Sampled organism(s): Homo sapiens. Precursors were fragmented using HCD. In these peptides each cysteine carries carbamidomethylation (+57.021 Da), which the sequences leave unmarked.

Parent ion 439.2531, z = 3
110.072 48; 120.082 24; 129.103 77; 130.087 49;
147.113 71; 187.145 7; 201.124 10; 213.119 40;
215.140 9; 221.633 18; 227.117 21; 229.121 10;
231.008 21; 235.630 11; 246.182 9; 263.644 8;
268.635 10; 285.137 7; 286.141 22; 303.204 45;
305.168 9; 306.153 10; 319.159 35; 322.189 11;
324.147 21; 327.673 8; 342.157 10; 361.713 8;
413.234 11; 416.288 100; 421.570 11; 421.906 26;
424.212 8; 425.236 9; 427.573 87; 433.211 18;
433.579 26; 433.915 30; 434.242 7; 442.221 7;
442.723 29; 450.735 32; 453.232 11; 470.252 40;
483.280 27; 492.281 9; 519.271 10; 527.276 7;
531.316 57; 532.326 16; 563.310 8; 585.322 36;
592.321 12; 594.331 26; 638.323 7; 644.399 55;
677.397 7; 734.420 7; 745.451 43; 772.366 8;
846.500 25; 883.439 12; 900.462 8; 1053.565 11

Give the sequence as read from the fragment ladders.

Given a precursor m/z of 439.2531 and a charge of 3+, the neutral mass equals 1314.737 Da.

In the y series, reading runs from the C-terminus and begins at water plus a proton (19.018):
y1 147.113: +128.095 = K
y2 246.182: +99.069 = V
y3 303.204: +57.022 = G
y4 416.288: +113.084 = L/I
y5 531.316: +115.028 = D
y6 644.399: +113.083 = L/I
y7 745.451: +101.052 = T
y8 846.500: +101.049 = T
End of the y ladder to MH+: 469.24 = unidentified residues

b series (read from the N-terminus; start 1.007, a proton):
b ion 470.252: +469.245 = unidentified residues
b ion 900.462: +430.210 = unidentified residues

That gives <gap 469.245>TTLDLGVK; these steps do not settle the rest. L is written for L/I.

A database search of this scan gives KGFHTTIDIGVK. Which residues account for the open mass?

469.245: KGFH, 469.244 by calculation
Its calculated mass is 1314.730 Da, and the precursor gives 1314.737.

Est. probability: 99%
Fragment assignments:
110.072 imm H
120.082 imm F
129.103 y1-H2O
130.087 y1-NH3
147.113 y1
187.145 TI-CO internal
201.124 ID-CO internal
215.140 TI internal
227.117 b4-NH3 2+
229.121 ID internal
235.630 b4 2+
246.182 y2
285.137 FH internal
286.141 DIG internal
303.204 y3
327.673 b6-H2O 2+
342.157 GFH internal
416.288 y4
433.579 precursor-NH3 3+
433.915 precursor-NH3 3+ isotope
442.221 b8-NH3 2+
450.735 b8 2+
470.252 b4
483.280 y9-H2O 2+
492.281 y9 2+
527.276 b10-NH3 2+
531.316 y5
585.322 b11 2+
594.331 y11 2+
644.399 y6
745.451 y7
846.500 y8
883.439 b8-NH3
900.462 b8